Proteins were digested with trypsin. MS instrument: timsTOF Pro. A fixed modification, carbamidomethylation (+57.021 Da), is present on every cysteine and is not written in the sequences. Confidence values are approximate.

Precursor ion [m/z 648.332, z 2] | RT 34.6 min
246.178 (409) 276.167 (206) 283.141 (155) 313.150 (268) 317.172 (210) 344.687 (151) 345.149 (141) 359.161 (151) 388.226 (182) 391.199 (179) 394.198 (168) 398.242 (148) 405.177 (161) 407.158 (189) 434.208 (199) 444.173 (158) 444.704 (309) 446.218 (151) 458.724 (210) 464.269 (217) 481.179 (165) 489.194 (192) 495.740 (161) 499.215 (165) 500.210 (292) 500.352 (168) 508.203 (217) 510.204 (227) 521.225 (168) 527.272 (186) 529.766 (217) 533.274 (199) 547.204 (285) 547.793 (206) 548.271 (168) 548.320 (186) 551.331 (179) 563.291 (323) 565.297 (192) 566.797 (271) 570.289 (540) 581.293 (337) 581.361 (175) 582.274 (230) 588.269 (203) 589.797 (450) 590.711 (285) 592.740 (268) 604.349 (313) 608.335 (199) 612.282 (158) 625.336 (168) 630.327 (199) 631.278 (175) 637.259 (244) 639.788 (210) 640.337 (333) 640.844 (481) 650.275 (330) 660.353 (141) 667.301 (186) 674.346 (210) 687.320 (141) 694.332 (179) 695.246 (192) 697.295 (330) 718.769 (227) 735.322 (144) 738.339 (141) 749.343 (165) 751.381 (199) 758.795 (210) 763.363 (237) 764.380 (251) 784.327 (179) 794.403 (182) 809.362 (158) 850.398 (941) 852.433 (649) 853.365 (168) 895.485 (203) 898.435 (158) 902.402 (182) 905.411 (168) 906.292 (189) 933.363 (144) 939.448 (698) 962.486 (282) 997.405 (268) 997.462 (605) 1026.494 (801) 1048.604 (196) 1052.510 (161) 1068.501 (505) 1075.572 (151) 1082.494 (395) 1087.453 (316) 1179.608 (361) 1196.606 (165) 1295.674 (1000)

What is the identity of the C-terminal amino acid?
Valine [V].

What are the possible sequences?
VGLSSTM(+15.99)GPGFKV 90%

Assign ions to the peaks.
  246.178 y2
  527.272 b6-18
  570.289 y11^2
  581.293 b12-17^2
  589.797 b12^2
  604.349 y6
  749.343 b8
  751.381 y7
  852.433 y8
  939.448 y9
  1026.494 y10
  1075.572 y11-64
  1196.606 y12
  1295.674 prec

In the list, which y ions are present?
y2, y6, y7, y8, y9, y10, y11 and y12.

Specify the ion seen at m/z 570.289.
The annotation at m/z 570.289 is y11^2, which stands for the last 11 residues (LSSTMGPGFKV), charge 2+.